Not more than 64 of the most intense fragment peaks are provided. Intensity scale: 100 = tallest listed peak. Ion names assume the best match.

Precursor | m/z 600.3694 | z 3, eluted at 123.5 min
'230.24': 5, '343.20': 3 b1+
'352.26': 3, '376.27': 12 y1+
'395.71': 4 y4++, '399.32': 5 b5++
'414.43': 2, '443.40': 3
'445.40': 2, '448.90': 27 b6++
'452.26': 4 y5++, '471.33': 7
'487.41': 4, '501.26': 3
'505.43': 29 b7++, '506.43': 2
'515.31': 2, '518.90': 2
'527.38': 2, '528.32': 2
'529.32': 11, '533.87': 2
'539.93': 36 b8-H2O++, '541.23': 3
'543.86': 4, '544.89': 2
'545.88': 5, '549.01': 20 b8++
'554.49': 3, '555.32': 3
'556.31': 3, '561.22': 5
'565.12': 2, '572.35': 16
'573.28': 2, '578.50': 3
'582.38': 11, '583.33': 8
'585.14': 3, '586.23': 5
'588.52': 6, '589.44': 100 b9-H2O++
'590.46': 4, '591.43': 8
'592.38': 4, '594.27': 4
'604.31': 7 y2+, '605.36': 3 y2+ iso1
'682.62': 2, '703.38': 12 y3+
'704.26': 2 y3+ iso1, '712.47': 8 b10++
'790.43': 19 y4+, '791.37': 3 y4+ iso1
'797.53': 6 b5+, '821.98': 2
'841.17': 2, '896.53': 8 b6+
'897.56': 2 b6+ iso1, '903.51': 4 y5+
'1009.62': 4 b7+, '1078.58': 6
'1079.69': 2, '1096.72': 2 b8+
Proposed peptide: [+229.1629]-LININVLSVC[+125.0477]K[+229.1629] 0.99
Mods: a TMT 6/10/11-plex tag on the N-terminus, N-ethylmaleimide on C10 and a TMT 6/10/11-plex tag on K11
Precursor mass error: +4.0 ppm
Backbone bonds with an ion: 7 of 10
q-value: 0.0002
From protein: Very-long-chain 3-oxoacyl-CoA reductase (Hsd17b12, O70503)
Location: 157-167
Species: Mus musculus

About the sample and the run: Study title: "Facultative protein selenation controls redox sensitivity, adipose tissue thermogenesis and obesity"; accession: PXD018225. Source organism: Mus musculus. The peptides come from proteins digested with trypsin. Fragmentation by CID; spectra measured on LTQ Orbitrap Velos. MS2 resolution: low (0.5 m/z tolerance).